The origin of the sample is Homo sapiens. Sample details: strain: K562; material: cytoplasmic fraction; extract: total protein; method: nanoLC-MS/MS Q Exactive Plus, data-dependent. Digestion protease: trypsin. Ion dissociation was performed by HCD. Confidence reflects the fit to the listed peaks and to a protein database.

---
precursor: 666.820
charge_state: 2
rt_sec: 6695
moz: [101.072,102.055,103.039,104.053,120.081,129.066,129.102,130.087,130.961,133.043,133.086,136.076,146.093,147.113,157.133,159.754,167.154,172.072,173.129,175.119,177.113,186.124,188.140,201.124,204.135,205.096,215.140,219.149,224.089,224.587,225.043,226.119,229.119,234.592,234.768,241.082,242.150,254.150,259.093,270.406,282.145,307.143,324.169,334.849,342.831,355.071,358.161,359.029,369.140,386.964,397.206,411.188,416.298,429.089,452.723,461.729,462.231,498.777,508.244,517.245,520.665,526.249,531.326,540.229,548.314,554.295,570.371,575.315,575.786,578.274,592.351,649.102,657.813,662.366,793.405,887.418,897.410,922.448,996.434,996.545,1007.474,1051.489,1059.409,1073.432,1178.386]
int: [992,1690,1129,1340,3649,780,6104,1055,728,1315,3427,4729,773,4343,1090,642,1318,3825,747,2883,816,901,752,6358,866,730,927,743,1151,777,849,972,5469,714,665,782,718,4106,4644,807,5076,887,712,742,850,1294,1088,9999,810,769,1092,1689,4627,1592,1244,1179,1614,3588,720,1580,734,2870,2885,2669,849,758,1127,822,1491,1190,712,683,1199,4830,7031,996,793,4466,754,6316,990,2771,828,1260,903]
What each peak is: y6 793.41 | y1-H2O 129.10 | b3 282.15 | y5 662.37 | y3 416.30 | y7 922.45 | y1 147.11 | a3 254.15 | y4 531.33 | y8^2 526.25 | y8 1051.49 | b5 540.23 | imm. E 102.06 | b4 411.19 | y8-H2O^2 517.25 | y9^2 575.79 | imm. M 104.05 | b9 1073.43 | y7-H2O^2 452.72 | precursor-H2O^2 657.81 | y7^2 461.73 | y6^2 397.21 | int VEE 358.16 | y1-NH3 130.09 | imm. Q 101.07
Proposed peptide: [Gln->pyro-Glu]-QAVEEMMDRIK
Confidence: 99%
Mods: cyclisation to pyroglutamate on the N-terminus
Molecular formula: C55H93N15O19S2
Calculated monoisotopic mass: 1331.6214 Da